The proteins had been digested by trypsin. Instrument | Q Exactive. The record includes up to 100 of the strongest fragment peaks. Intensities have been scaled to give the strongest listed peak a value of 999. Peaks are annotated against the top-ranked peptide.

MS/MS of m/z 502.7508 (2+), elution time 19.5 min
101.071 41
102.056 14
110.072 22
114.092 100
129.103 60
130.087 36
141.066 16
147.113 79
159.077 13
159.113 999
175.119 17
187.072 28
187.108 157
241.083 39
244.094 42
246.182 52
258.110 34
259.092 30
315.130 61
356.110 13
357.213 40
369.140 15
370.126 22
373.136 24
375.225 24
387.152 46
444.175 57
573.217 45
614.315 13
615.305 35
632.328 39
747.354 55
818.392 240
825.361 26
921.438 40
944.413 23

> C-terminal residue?
Lysine (K).

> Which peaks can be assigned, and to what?
101.07,Imm-Q
102.06,Imm-E
129.10,y1-H2O
130.09,y1-NH3
147.11,y1
159.08,internal AD-CO
159.11,a2
187.07,internal AD
187.11,b2
241.08,internal EE-H2O
244.09,internal DQ
246.18,y2
258.11,internal QE
259.09,internal EE
315.13,internal ADQ
357.21,y3-H2O
369.14,internal QEE-H2O
373.14,internal DQE
375.23,y3
387.15,internal QEE
444.18,internal ADQE
614.32,y5-H2O
615.31,y5-NH3
632.33,y5
747.35,y6
818.39,y7

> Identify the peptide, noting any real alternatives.
SVADQEEVK, probability 99%

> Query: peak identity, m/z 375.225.
m/z 375.225 corresponds to y3, i.e. the last 3 residues (EVK), charge 1+.

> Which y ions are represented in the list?
y1, y2, y3, y5, y6 and y7.

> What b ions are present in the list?
b2.

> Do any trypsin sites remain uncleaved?
No missed sites.